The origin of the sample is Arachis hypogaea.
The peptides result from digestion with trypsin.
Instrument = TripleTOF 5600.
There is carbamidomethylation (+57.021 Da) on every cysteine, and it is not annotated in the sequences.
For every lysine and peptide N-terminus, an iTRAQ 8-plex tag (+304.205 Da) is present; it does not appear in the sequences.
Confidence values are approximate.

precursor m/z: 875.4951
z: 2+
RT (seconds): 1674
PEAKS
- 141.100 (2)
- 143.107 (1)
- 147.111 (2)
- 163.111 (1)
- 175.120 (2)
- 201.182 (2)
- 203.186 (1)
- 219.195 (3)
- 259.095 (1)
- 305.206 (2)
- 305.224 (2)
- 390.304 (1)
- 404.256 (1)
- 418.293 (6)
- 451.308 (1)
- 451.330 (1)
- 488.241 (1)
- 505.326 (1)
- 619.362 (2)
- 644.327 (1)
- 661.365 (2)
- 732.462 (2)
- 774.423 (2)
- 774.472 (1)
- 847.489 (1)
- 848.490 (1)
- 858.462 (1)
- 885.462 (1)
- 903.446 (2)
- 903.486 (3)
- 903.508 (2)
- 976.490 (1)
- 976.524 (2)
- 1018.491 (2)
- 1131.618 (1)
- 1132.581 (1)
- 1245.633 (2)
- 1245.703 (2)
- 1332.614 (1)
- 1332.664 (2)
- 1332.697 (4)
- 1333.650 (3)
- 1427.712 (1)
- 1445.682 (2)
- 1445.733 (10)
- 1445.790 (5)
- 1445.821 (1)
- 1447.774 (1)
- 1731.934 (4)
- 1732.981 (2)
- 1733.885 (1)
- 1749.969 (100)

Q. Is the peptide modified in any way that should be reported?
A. Nope.

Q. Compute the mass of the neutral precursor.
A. It comes to 1748.976 Da, via (m/z − 1.00728) × 2.

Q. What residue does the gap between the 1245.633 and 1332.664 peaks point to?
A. The separation is 87.031, consistent with serine (S) at residue mass 87.032.

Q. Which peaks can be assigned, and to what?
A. [(175.12, "y1"), (390.30, "a1"), (418.29, "b1"), (488.24, "y5-17"), (505.33, "b2"), (619.36, "b3"), (644.33, "y7-17"), (661.37, "y7"), (732.46, "b4"), (847.49, "b5"), (885.46, "y9-18"), (903.49, "y9"), (976.52, "b6"), (1131.62, "y11"), (1245.63, "y12"), (1245.70, "b9"), (1332.66, "y13"), (1447.77, "b11"), (1749.97, "prec")]

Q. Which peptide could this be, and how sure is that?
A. LSNLDELGVTTGAR - near certain, 99%

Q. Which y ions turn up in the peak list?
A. y1, y7, y9, y11, y12 and y13.

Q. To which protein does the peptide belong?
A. HECT-type E3 ubiquitin transferase (Ahy_A03g016420, A0A445E3E8), residues 1476 to 1489 (shared; other genes: 1).

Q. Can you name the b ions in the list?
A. b1, b2, b3, b4, b5, b6, b9 and b11.